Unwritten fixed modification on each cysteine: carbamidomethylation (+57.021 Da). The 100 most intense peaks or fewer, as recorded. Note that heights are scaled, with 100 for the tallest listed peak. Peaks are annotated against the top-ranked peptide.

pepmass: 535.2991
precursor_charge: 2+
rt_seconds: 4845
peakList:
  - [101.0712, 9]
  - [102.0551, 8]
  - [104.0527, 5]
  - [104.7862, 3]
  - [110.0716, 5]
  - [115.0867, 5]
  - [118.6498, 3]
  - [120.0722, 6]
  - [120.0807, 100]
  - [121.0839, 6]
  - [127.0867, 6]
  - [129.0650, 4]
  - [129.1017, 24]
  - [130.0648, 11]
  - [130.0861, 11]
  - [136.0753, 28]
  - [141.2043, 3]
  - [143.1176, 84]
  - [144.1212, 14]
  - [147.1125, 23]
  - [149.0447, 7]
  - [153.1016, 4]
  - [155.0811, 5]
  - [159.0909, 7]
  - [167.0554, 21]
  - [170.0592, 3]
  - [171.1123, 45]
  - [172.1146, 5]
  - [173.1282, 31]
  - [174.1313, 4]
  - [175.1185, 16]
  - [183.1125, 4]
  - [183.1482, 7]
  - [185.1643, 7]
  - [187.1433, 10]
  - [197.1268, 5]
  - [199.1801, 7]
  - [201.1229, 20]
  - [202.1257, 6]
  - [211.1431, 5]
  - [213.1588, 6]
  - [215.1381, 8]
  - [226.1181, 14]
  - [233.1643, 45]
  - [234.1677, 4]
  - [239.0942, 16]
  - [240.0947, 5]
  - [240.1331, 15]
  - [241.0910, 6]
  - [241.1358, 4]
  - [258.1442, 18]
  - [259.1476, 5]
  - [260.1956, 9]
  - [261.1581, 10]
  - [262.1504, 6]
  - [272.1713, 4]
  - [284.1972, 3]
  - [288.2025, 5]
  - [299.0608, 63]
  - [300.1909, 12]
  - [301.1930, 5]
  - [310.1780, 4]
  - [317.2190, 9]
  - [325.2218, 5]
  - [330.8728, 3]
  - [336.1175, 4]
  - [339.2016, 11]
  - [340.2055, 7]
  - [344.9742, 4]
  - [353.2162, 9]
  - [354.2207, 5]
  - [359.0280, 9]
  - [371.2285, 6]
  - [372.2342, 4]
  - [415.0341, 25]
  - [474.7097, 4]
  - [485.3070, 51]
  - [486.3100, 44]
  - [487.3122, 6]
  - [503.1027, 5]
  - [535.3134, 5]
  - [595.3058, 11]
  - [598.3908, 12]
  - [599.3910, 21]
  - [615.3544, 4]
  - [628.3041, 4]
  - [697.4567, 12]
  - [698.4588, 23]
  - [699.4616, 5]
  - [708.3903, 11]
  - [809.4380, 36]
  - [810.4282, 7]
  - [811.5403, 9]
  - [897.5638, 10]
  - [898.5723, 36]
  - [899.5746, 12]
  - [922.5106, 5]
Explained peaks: 147.1125 = y1 +K | 260.1956 = y2 +L | 317.2190 = y3 +G | 595.3058 = y5 +YD | 708.3903 = y6 +L | 809.4380 = y7 +T | 261.1581 = b2 +FL | 129.1017 = y1-H2O | 130.0861 = y1-NH3 | 300.1909 = y3-NH3 | 233.1643 = a2 | 336.1175 = int. YDG | 120.0807 = Imm-F | 136.0753 = Imm-Y | 121.0839 = Imm-F 13C | 234.1677 = a2 13C | 301.1930 = y3-NH3 13C
Proposed sequence: FLTLYDGLK [0.99]
Mods: none
Calculated mass: 1068.5855 Da
Matched intensity: 27%
Bonds covered: 6 of 8
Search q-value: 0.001
Observed mass: 1068.584 Da
Probable second peptide in the scan: AVSLVLPQLK, 2+, precursor 534.34. Ions: 171.1123 = b2 | 258.1442 = b3 | 371.2285 = b4 | 485.3070 = y4 | 598.3908 = y5 | 697.4567 = y6

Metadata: Organism of origin: Marchantia polymorpha. Conditions of this sample: run type: fraction series; material: thallus with rhizoids; pooled conditions: Tak-1, Tak-2, Mpfer-1, Mpmri-1; extract: strong cation exchange fractionation; fraction: SCX fraction 8. The digest was prepared with trypsin. These are HCD spectra acquired on Q Exactive Plus.